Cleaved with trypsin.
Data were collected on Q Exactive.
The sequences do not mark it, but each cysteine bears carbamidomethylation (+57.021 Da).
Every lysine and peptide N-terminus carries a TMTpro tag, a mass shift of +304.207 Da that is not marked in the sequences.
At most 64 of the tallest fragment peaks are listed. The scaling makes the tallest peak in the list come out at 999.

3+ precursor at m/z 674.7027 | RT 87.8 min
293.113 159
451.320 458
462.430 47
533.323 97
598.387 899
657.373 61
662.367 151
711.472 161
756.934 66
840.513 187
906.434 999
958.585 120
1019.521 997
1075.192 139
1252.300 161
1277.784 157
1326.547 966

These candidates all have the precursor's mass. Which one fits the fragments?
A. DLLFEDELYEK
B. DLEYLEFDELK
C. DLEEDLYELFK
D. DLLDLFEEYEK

C fits best.

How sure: 99%
Labelled peaks: 451.32 -> y1, 598.39 -> y2, 711.47 -> y3, 840.51 -> y4, 533.32 -> b2, 662.37 -> b3, 906.43 -> b5, 1019.52 -> b6, 293.11 -> int. YE